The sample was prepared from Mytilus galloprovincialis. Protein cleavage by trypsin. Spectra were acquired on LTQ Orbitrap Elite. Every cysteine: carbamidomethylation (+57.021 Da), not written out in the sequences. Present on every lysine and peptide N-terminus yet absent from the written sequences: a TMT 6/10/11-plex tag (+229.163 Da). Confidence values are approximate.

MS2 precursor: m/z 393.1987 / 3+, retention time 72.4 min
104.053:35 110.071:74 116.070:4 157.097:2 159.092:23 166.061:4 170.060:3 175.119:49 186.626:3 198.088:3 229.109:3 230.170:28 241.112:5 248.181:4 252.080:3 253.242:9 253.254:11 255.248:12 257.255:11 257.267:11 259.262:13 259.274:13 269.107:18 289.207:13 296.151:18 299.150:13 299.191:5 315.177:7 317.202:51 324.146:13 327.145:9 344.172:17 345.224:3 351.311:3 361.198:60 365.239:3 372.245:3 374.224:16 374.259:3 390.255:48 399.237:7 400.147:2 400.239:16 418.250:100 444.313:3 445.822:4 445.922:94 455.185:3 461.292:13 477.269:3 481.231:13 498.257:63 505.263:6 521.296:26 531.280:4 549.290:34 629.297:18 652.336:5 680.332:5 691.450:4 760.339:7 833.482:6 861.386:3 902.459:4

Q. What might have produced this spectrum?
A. STMMHWR
ID confidence: confident, 99%
Not ruled out: nothing close

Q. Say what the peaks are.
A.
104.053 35 immonium M
110.071 74 immonium H
116.070 4 ?
157.097 2 ?
159.092 23 immonium W
166.061 4 ?
170.060 3 ?
175.119 49 y1
186.626 3 ?
198.088 3 ?
229.109 3 ?
230.170 28 intact tag
241.112 5 internal MH-CO
248.181 4 ?
252.080 3 ?
253.242 9 ?
253.254 11 ?
255.248 12 ?
257.255 11 ?
257.267 11 ?
259.262 13 ?
259.274 13 ?
269.107 18 internal MH
289.207 13 a1
296.151 18 internal HW-CO
299.150 13 ?
299.191 5 ?
315.177 7 ?
317.202 51 b1
324.146 13 internal HW
327.145 9 ?
344.172 17 y2-NH3
345.224 3 ?
351.311 3 ?
361.198 60 y2
365.239 3 ?
372.245 3 ?
374.224 16 ?
374.259 3 ?
390.255 48 a2
399.237 7 ?
400.147 2 internal MMH
400.239 16 b2-H2O
418.250 100 b2
444.313 3 ?
445.822 4 ?
445.922 94 ?
455.185 3 internal MHW
461.292 13 ?
477.269 3 ?
481.231 13 y3-NH3
498.257 63 y3
505.263 6 ?
521.296 26 a3
531.280 4 b3-H2O
549.290 34 b3
629.297 18 y4
652.336 5 a4
680.332 5 b4
691.450 4 ?
760.339 7 y5
833.482 6 ?
861.386 3 y6
902.459 4 ?

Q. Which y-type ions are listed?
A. y1, y2, y3, y4, y5 and y6.